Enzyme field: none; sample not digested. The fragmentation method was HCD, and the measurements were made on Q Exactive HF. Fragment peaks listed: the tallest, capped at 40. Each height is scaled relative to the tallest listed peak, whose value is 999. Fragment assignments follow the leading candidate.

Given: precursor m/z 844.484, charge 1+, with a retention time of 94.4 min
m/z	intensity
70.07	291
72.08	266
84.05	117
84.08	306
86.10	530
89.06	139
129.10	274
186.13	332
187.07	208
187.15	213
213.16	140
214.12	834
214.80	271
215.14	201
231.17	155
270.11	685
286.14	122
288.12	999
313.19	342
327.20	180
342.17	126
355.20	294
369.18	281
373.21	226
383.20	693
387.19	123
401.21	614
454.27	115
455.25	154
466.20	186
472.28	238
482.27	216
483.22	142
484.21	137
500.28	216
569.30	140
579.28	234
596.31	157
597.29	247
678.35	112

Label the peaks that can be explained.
[(231.17, "y2 +VL"), (187.07, "b2 +GE"), (288.12, "b3 +T"), (401.21, "b4 +I"), (500.28, "b5 +V"), (213.16, "y2-H2O"), (327.20, "y3-H2O"), (383.20, "b4-H2O"), (482.27, "b5-H2O"), (596.31, "b6-H2O"), (597.29, "b6-NH3"), (373.21, "a4"), (472.28, "a5"), (313.19, "internal-VNV"), (72.08, "Imm-V"), (84.05, "Imm-E-H2O"), (86.10, "Imm-L/I")]

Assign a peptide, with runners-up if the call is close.
1. GETIVNVL (prob. 99%)

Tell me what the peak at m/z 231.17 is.
The identity of the m/z 231.17 peak is y2: the last 2 residues (VL), charge 1+.

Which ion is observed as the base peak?
m/z 288.12 represents b3, namely the first 3 residues (GET), charge 1+.

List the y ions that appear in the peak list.
y2.